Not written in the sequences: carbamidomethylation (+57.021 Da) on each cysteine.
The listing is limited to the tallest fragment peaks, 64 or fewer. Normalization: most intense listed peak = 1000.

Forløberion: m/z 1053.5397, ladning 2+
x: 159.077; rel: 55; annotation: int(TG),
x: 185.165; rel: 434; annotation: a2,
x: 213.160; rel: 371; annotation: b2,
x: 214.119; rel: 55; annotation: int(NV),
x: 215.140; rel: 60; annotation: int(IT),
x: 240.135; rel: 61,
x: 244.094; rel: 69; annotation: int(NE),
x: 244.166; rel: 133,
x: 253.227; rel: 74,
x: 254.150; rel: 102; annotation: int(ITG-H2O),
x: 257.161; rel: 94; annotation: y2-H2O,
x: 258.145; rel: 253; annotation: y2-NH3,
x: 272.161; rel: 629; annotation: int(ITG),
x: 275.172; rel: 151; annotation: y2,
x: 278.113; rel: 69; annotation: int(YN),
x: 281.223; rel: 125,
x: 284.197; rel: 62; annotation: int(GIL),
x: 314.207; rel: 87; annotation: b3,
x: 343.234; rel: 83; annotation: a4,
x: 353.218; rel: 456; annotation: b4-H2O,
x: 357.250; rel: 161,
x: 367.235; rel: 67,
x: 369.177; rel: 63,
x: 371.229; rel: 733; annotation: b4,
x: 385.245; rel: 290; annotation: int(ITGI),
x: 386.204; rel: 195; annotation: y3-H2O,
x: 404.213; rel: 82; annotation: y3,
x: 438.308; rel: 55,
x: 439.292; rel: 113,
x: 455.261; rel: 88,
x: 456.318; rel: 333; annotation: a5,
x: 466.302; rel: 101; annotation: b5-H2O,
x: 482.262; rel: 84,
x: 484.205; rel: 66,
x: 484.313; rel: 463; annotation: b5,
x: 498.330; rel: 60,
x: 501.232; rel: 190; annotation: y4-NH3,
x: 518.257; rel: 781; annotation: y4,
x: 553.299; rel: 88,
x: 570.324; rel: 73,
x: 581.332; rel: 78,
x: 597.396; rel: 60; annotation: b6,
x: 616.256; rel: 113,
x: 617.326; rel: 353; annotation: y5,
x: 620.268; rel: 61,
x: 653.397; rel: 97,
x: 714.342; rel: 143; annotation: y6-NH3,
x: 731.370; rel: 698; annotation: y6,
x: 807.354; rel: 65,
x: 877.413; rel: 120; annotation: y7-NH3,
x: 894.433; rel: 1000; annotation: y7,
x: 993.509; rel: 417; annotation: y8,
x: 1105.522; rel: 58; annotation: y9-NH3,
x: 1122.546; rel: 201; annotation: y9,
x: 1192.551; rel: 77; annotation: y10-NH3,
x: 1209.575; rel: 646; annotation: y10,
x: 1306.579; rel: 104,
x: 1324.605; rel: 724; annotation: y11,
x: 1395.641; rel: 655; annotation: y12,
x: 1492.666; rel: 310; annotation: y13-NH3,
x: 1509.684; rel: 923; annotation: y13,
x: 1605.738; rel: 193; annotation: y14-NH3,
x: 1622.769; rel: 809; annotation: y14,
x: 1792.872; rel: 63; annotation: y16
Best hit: VITGILNADSEVYNVNEQK
Probability correct: 99%
Mods: none; Calculated mass: 2105.0641 Da; Intensity explained: 88%; Bonds covered: 16 of 18; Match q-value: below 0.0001; Precursor neutral mass: 2105.065 Da

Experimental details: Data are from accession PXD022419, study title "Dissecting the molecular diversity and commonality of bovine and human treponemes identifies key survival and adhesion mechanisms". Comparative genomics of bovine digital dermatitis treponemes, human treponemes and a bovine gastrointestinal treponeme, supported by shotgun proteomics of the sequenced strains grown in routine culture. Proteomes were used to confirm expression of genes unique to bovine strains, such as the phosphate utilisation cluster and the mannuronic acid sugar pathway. Sample conditions: organism: Treponema phagedenis; material: cell pellet. Digested with trypsin. Data acquired on Q Exactive.